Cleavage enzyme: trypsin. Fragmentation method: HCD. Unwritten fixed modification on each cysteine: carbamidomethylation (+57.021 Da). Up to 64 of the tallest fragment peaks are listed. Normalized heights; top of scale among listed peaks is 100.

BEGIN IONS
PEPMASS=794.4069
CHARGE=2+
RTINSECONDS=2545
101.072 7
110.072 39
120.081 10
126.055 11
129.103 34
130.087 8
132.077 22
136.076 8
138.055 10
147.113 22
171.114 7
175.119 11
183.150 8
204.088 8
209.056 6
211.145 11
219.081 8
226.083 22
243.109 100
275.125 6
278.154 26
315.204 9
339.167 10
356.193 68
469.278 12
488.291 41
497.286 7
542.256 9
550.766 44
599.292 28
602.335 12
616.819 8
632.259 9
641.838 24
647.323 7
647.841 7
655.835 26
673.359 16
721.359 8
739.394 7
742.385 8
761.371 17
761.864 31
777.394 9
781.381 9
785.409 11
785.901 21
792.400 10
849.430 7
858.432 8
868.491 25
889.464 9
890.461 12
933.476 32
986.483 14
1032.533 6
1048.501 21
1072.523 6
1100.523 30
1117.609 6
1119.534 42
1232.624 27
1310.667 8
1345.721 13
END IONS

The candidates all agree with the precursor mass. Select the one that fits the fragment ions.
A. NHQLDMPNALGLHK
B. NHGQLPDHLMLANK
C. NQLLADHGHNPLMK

C, namely NQLLADHGHNPLMK.

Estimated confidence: 0.99
Fragment matches: 101.072 = imm(Q); 110.072 = imm(H); 129.103 = y1-H2O; 130.087 = y1-NH3; 147.113 = y1; 183.150 = int. PL-CO; 211.145 = int. PL; 226.083 = b2-NH3; 243.109 = b2; 278.154 = y2; 339.167 = b3-NH3; 356.193 = b3; 469.278 = b4; 488.291 = y4; 542.256 = b10-NH3^2; 550.766 = b10^2; 599.292 = b11^2; 602.335 = y5; 616.819 = y11^2; 647.323 = b12-NH3^2; 655.835 = b12^2; 673.359 = y12^2; 721.359 = b13^2; 739.394 = y6; 785.409 = precursor-H2O^2; 785.901 = precursor-NH3^2; 792.400 = b7; 849.430 = b8; 933.476 = y8; 986.483 = b9; 1048.501 = y9; 1100.523 = b10; 1119.534 = y10; 1232.624 = y11; 1310.667 = b12